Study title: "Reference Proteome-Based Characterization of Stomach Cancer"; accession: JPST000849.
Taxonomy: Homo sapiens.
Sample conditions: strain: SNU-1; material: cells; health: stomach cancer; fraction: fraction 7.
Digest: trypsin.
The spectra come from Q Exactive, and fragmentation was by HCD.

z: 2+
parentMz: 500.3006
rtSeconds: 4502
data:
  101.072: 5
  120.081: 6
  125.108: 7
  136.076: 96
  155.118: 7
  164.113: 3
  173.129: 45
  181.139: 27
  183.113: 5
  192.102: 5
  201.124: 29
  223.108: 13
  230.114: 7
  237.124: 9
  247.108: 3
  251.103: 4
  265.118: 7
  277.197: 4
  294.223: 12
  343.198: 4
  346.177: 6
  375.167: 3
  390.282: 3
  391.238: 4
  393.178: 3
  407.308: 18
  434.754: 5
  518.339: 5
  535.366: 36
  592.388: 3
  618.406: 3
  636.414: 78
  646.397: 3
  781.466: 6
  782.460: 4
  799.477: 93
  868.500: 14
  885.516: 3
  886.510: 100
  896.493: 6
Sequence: LSYTQLLR[+6.0201], 0.99
Modified residues: a heavy SILAC label on R8 | Molecular formula: C39[13C]6H76N12O13 | Precursor mass error: +1.0 ppm | Backbone bonds with an ion: 7 of 7 | Protein match: Plectin (PLEC, Q15149) | Position in protein: 3992-3999 | Observed mass: 998.587 Da | Residues whose order the peaks leave open: none
Peak assignments:
ion	m/z
y1	181.139
y2	294.223
y3	407.308
y4	535.366
y5	636.414
y6	799.477
y7	886.510
b2	201.124
y1-NH3	164.113
y2-NH3	277.197
y3-NH3	390.282
y4-NH3	518.339
y5-H2O	618.406
y6-H2O	781.466
y6-H2O^2+	391.238
y7-H2O	868.500
y7-H2O^2+	434.754
b2-H2O	183.113
b3-H2O	346.177
a2	173.129
internal SY-CO	223.108
internal TQ	230.114
internal YT-CO	237.124
internal YT-H2O	247.108
internal SY	251.103
internal YT	265.118
internal TQL	343.198
internal YTQ-H2O	375.167
internal YTQ	393.178
imm(Q)	101.072
imm(Y)	136.076